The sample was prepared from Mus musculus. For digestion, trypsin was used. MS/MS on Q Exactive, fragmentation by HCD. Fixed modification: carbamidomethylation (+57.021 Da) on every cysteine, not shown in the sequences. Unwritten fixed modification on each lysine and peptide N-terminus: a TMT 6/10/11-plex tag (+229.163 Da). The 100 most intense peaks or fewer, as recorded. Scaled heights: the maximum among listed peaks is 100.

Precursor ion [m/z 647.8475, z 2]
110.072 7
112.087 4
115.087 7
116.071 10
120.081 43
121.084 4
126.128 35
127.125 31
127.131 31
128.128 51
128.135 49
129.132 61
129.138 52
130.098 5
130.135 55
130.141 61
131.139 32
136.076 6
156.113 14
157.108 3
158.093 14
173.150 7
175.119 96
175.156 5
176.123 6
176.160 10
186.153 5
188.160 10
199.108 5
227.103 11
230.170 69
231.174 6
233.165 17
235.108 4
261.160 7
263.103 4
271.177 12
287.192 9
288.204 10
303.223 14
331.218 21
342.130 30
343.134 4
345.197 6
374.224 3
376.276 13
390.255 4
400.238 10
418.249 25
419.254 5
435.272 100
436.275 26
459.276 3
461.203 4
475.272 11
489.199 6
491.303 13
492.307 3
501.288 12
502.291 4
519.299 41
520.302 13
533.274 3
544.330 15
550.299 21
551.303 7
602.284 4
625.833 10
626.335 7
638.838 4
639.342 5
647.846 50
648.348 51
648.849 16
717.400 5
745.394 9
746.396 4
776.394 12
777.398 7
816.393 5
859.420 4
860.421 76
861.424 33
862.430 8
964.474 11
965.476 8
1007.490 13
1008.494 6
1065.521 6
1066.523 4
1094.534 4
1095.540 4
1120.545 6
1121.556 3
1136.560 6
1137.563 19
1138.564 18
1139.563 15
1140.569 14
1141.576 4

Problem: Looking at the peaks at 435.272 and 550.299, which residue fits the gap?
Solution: Subtraction gives 115.027, which matches the residue mass of aspartate (D) (115.027).

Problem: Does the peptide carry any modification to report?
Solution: No modifications to list.

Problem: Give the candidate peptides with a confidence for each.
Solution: TSTPEDFIR
Assignment confidence: 0.99

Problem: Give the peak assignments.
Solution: 435.272 y3 | 175.119 y1 | 860.421 b6 | 230.170 intact tag | 130.141 reporter | 129.132 reporter | 130.135 reporter | 129.138 reporter | 648.348 p++ 13C | 128.128 reporter | 647.846 p++ | 128.135 reporter | 120.081 Imm-F | 519.299 b3 | 126.128 reporter | 861.424 b6 13C | 131.139 reporter | 127.125 reporter | 127.131 reporter | 342.130 int. PED | 436.275 y3 13C | 418.249 b2 | 331.218 b1 | 550.299 y4 | 233.165 int. FI-CO | 648.849 p++ 13C2 | 158.093 y1-NH3 | 303.223 a1 | 1007.490 b7 | 491.303 a3 | 520.302 b3 13C | 271.177 y2-NH3 | 776.394 y6 | 501.288 b3-H2O | 964.474 y8 | 227.103 int. PE | 288.204 y2 | 400.238 b2-H2O | 745.394 b5 | 965.476 y8 13C | 862.430 b6 13C2 | 777.398 y6 13C | 551.303 y4 13C | 261.160 int. FI | 489.199 int. PEDF | 1008.494 b7 13C | 231.174 intact tag 13C | 176.123 y1 13C | 419.254 b2 13C | 199.108 int. TP | 639.342 p-H2O++ 13C | 717.400 a5 | 343.134 int. PED 13C | 112.087 Imm-R-NH3 | 235.108 int. DF-CO | 263.103 int. DF | 502.291 b3-H2O 13C | 390.255 a2 | 121.084 Imm-F 13C | 638.838 p-H2O++ | 746.396 b5 13C | 602.284 int. PEDFI | 157.108 y1-H2O | 492.307 a3 13C | 533.274 y4-NH3

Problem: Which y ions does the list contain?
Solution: y1, y2, y3, y4, y6 and y8.